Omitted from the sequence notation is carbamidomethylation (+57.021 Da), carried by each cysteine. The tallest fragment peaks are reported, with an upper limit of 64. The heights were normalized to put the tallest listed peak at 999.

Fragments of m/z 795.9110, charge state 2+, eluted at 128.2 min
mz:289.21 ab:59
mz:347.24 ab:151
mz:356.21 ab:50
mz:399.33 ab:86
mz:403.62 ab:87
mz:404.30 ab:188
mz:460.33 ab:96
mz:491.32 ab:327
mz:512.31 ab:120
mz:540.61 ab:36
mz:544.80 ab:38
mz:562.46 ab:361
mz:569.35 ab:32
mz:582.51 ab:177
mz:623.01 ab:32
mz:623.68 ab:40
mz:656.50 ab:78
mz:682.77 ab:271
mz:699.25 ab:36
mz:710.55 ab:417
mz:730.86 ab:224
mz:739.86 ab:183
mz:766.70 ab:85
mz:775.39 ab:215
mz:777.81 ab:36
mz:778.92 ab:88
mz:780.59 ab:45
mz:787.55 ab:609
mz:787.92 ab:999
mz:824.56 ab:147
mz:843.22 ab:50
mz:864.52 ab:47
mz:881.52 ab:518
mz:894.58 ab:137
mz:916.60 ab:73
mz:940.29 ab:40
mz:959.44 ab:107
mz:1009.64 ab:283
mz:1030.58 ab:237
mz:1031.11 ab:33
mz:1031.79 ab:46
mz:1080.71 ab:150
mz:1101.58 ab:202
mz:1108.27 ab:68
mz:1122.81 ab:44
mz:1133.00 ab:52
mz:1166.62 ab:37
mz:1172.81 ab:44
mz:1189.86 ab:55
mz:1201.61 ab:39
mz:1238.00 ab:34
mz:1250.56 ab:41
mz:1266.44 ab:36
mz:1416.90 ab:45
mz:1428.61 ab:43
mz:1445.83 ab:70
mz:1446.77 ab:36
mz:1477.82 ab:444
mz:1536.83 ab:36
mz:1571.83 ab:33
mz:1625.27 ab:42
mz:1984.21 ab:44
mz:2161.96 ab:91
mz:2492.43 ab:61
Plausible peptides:
1. LLELIQGNSYLGDR (confidence 99%)
PTMs: none
Elemental formula: C70H115N19O23
Calculated monoisotopic mass: 1589.8413 Da
Share of listed intensity explained: 33%
Bonds covered: 10 of 13
From protein: Cyclic nucleotide-binding domain-containing protein (dnl_18380, A0A975B6D1)
Protein positions: 108-121
Species: Desulfonema limicola
Order not fixed by the main ion series: N8-Y10, G12-D13
Peak assignments: 347.24 = y3+, 356.21 = b3+, 460.33 = y4+, 582.51 = b5+, 682.77 = y12++, 710.55 = b6+, 739.86 = y13++, 824.56 = y7+, 881.52 = y8+, 1009.64 = y9+, 1122.81 = y10+, 1416.90 = b13+, 1477.82 = y13+

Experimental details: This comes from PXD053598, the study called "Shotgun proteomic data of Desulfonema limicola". Taxon: Desulfonema limicola str. Jadebusen. Digestion protease: trypsin. Data were collected on Bruker Daltonics amaZon series. Fragments were measured at unit resolution, so match them within 0.5 m/z.